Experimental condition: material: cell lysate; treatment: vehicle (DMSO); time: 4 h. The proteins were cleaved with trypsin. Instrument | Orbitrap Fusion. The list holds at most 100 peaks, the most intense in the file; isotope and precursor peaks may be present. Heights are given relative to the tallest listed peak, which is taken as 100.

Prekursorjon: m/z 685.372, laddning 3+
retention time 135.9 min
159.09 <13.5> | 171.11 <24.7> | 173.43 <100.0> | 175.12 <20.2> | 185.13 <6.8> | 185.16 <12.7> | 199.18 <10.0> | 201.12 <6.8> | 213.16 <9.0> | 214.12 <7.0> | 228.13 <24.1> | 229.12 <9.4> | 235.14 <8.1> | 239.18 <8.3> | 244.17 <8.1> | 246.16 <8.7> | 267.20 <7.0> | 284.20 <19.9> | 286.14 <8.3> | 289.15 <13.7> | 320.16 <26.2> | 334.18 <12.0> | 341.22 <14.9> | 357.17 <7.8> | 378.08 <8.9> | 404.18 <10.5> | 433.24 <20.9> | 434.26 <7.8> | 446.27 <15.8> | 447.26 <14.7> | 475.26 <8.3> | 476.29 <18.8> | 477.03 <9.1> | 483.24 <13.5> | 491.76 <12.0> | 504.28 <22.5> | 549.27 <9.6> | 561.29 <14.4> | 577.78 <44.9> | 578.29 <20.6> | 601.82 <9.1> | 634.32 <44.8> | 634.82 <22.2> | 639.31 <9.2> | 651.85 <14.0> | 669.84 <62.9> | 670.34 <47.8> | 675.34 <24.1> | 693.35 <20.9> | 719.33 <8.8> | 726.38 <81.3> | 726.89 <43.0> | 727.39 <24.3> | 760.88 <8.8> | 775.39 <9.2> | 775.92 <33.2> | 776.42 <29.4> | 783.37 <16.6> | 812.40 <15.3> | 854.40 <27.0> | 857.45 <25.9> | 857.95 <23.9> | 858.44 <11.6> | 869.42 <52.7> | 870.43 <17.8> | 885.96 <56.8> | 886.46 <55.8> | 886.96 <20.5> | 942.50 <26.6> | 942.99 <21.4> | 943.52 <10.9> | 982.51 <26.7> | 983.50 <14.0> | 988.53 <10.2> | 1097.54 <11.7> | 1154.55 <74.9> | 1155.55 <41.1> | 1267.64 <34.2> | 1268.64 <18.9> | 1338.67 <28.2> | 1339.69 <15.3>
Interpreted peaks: 175.12 (y1 +R); 246.16 (y2 +A); 446.27 (y4 +SI); 561.29 (y5 +D); 675.34 (y6 +N); 812.40 (y7 +H); 869.42 (y8 +G); 982.51 (y9 +I); 491.76 (y9++); 1097.54 (y10 +D); 549.27 (y10++); 1154.55 (y11 +G); 577.78 (y11++); 1267.64 (y12 +I); 634.32 (y12++); 1338.67 (y13 +A); 669.84 (y13++); 726.38 (y14++ +L); 775.92 (y15++ +V); 857.45 (y16++ +Y); 885.96 (y17++ +G); 942.50 (y18++ +I); 171.11 (b2 +GI); 284.20 (b3 +I); 341.22 (b4 +G); 504.28 (b5 +Y); 483.24 (y9-NH3++); 476.29 (a5); 185.13 (internal LA); 185.16 (internal VL-CO); 201.12 (internal SI); 213.16 (internal VL); 229.12 (internal DI); 286.14 (internal IGD); 320.16 (internal GYV); 334.18 (internal IGY); 357.17 (internal AIGD); 433.24 (internal IGYV); 578.29 (y11++ isotope); 634.82 (y12++ isotope); 670.34 (y13++ isotope); 726.89 (y14++ isotope); 727.39 (y14++ 2nd isotope); 776.42 (y15++ isotope); 857.95 (y16++ isotope); 870.43 (y8 isotope); 886.46 (y17++ isotope); 886.96 (y17++ 2nd isotope); 983.50 (y9 isotope); 1155.55 (y11 isotope); 1268.64 (y12 isotope)
ID: GIIGYVLAIGDIGHNDSIAR
Probability correct: 99%
PTMs: none
Elemental formula: C91H148N26O28
Share of listed intensity explained: 75%
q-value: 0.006
Protein: Substrate-binding domain-containing protein (WMQ36_30060, A0ABV1DFR0)
Peptide ends: one end was not made by the enzyme
Stretches of unproven order: G1-I2, S17-I18